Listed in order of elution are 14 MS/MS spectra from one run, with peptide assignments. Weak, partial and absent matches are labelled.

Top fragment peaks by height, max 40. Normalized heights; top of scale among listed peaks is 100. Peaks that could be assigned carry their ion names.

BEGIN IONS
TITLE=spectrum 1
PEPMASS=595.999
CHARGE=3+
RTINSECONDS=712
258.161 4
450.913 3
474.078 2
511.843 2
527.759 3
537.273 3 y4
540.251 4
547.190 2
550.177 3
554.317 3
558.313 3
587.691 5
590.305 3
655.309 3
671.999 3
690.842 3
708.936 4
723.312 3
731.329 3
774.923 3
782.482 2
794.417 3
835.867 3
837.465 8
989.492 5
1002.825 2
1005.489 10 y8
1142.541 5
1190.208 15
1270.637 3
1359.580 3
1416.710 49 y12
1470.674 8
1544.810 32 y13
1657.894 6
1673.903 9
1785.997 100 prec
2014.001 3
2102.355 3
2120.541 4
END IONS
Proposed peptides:
#1 IKKPEGKPDQKFDQK, probability 0.90

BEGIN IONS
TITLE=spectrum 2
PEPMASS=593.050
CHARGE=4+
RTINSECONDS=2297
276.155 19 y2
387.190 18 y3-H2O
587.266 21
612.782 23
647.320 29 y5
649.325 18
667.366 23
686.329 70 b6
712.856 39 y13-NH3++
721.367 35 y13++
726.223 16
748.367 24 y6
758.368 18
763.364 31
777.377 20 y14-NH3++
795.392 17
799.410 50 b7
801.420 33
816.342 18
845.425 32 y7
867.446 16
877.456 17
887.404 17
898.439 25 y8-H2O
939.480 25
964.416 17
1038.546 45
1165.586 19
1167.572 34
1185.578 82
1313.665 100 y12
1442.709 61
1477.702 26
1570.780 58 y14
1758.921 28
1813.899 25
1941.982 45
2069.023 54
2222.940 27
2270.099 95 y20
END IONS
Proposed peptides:
#1 VAEKEELEQGSRPAPTLEEEK, probability 0.90

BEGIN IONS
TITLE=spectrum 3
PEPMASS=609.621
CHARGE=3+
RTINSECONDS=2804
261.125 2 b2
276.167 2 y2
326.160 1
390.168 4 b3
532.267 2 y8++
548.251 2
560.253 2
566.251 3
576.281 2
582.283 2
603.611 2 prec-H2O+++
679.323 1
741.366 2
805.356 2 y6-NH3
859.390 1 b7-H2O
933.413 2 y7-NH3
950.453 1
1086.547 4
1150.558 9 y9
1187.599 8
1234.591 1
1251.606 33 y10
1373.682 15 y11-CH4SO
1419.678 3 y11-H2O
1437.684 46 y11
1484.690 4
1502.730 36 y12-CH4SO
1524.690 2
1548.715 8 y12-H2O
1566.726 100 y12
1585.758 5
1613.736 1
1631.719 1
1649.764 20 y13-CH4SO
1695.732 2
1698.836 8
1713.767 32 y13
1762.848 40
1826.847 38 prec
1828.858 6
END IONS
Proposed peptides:
#1 LM(+15.99)EWTSLQNM(+15.99)RETR, probability 0.99

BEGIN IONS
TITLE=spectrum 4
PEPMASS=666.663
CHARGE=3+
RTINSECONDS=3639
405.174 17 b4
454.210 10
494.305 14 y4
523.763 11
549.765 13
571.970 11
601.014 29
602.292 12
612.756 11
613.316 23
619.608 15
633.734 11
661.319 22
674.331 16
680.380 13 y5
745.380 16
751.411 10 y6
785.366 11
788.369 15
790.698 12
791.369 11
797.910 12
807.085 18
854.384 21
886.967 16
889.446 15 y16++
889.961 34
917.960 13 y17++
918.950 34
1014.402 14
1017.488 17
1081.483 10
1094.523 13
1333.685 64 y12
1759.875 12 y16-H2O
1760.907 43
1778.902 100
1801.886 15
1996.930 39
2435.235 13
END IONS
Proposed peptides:
#1 YGPSLM(+15.99)PGGNKEAWPHIK, probability 0.90

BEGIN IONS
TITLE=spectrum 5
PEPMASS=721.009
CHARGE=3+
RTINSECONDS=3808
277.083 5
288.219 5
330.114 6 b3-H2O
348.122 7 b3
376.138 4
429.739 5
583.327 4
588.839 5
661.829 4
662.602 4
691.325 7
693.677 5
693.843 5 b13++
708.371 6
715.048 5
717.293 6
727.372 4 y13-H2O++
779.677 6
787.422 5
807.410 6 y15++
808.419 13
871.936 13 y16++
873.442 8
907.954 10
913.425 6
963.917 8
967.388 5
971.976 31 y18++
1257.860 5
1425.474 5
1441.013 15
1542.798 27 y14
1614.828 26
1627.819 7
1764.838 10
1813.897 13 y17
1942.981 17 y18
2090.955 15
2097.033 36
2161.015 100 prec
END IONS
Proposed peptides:
#1 AM(+15.99)EAEAAGLREQLEEEAAAR, probability 0.90

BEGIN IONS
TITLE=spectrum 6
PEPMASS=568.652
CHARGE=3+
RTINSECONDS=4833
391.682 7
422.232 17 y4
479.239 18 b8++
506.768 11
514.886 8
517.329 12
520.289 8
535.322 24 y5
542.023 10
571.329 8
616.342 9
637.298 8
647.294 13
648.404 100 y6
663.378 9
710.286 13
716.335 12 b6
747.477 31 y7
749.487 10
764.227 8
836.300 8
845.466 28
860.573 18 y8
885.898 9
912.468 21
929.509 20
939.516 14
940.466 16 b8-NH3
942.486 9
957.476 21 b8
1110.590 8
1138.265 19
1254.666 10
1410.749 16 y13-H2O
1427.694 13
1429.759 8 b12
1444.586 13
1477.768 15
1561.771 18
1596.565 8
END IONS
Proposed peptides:
#1 FKSHTDQLVLIFAGK, probability 0.99

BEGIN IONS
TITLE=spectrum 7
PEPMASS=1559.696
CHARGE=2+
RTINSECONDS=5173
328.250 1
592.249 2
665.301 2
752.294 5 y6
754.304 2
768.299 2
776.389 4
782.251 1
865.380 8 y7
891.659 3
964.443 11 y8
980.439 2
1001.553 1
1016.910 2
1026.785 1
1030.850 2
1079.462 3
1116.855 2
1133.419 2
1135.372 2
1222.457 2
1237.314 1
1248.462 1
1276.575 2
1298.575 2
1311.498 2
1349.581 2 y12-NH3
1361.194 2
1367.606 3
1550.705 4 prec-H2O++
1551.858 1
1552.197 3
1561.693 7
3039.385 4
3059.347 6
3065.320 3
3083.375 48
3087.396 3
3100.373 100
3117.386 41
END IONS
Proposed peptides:
#1 TLYEM(+15.99)ELSQMQSHASDTSVVLSM(+15.99)DNNR, probability 0.35
#2 TLYEMELSQM(+15.99)QSHASDTSVVLSM(+15.99)DNNR, probability 0.20
These differ only in where the modification sits.

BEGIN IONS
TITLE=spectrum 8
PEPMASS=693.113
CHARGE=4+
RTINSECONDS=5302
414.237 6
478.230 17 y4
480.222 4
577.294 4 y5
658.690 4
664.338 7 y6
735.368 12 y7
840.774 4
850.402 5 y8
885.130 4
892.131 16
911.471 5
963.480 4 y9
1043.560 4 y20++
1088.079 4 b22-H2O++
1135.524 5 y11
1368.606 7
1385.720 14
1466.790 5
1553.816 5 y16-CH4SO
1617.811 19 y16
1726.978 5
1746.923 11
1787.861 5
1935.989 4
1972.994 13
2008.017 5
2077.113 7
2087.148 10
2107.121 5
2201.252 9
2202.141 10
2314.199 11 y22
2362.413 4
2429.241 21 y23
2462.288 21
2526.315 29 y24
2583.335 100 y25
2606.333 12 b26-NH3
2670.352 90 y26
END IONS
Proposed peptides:
#1 VSGPDLDLNLKGPSLKGDLDASVPSM(+15.99)K, probability 0.99

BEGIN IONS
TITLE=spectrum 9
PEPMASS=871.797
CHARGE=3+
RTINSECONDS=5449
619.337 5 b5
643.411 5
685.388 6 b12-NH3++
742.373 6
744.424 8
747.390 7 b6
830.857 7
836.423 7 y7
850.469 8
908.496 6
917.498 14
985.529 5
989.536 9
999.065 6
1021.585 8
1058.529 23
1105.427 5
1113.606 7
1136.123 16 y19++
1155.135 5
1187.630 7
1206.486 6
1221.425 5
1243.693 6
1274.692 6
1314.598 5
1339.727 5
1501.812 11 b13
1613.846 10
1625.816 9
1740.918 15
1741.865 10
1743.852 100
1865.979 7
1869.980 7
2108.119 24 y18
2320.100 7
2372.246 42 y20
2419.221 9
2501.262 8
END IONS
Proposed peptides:
#1 IQTYLQSTKPIIDLYEEM(+15.99)GKVK, probability 0.90

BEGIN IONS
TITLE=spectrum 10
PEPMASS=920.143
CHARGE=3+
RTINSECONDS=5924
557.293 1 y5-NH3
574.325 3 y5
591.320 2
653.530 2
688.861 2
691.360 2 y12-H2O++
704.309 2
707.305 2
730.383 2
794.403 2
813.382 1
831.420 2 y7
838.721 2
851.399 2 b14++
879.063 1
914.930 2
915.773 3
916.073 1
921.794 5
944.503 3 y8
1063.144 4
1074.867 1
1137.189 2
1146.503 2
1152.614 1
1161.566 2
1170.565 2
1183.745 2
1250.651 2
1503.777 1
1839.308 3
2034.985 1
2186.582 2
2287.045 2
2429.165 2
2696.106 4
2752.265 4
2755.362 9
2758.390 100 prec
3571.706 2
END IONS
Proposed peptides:
#1 RVNKEESLQM(+15.99)QVQDILEQNEALK, probability 0.60

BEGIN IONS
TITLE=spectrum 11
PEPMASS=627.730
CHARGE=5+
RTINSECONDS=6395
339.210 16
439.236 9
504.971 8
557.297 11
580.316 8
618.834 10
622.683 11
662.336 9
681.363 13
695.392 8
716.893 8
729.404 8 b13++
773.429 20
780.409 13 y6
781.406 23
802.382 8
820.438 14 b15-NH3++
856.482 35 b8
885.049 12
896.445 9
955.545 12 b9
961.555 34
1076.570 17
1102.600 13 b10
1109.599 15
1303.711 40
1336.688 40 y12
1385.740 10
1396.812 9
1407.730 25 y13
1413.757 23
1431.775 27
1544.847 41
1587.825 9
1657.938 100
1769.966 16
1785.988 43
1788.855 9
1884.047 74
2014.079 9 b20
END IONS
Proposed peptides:
#1 KLISPESTVM(+15.99)LLEAQAATGGIIDPHRNEK, probability 0.90

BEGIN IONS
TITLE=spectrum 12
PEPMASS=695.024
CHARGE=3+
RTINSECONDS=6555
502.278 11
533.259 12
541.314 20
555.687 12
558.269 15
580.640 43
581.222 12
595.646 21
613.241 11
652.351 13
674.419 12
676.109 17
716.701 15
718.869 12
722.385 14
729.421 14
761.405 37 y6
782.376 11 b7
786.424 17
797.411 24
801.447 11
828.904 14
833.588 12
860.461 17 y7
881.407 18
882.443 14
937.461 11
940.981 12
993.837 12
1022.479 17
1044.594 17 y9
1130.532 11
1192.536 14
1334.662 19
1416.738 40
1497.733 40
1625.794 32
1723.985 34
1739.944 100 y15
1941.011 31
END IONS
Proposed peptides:
#1 EVDPQVNWAALVEEKLDK, probability 0.90

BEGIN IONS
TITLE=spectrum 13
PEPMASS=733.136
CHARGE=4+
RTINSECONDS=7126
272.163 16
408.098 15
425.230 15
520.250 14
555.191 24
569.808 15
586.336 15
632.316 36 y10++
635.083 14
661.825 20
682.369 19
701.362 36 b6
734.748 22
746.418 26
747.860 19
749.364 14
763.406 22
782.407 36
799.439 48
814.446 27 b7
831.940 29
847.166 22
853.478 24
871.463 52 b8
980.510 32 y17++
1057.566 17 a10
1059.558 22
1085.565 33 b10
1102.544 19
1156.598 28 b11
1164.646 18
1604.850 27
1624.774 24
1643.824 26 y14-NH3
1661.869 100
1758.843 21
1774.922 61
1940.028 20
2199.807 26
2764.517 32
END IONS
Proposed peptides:
#1 KGSELWLGVDALGLNIYEQNDRLTPK, probability 0.90

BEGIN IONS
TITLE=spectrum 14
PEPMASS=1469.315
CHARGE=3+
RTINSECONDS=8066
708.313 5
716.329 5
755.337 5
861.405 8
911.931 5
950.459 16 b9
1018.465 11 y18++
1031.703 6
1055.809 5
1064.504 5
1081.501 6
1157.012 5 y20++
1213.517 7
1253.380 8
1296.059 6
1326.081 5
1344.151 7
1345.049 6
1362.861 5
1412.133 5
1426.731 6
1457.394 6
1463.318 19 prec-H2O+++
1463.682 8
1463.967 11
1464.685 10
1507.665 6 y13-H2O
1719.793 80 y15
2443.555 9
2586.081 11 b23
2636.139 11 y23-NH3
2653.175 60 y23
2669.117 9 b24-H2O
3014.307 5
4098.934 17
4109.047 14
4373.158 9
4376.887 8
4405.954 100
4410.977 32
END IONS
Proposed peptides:
#1 GFYPSDIAVEWESSGQPENNYNTTPPM(+15.99)LDSDGSFFLYSK, probability 0.60

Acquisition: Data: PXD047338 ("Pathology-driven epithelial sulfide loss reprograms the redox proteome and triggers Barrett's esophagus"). The biological material was derived from Homo sapiens. The sample: material: esophageal biopsy. Proteins were cut into peptides with trypsin. The instrument in this experiment was timsTOF Pro 2.